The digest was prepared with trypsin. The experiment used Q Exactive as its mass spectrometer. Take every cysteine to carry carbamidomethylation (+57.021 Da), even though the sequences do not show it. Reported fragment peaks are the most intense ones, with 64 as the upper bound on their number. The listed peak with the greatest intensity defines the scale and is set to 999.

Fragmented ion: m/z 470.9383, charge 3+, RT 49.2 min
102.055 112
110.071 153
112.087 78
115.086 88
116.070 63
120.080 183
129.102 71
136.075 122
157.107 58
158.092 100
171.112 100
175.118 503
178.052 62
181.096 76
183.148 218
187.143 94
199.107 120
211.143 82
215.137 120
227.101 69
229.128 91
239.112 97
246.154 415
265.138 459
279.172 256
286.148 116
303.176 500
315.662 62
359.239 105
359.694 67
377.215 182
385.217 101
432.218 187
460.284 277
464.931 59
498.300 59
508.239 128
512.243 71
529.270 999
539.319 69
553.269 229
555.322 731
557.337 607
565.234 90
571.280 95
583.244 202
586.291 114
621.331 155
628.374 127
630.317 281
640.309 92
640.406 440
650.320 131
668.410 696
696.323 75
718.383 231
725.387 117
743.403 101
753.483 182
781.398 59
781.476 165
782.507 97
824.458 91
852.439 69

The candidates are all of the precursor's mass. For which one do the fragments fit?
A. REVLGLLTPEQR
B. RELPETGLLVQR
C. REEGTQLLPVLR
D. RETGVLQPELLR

Best fit: A

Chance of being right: 0.99
Assignments:
102.055 → E immonium
112.087 → R-NH3 immonium
157.107 → y1-H2O
158.092 → y1-NH3
171.112 → LG internal
175.118 → y1
181.096 → TP-H2O internal
187.143 → LT-CO internal
199.107 → TP internal
215.137 → LT internal
227.101 → PE internal
265.138 → y4^2+
286.148 → b2
303.176 → y2
315.662 → y5^2+
385.217 → b3
432.218 → y3
464.931 → precursor-H2O^3+
498.300 → b4
512.243 → y4-NH3
529.270 → y4
555.322 → b5
630.317 → y5
640.406 → a6
668.410 → b6
725.387 → y6-H2O
743.403 → y6
Looks chimeric with: HTASGELPLFDAR (3+), giving b2 239.112, y2 246.154, b6 583.244, y5 621.331, b7 696.323, y6 718.383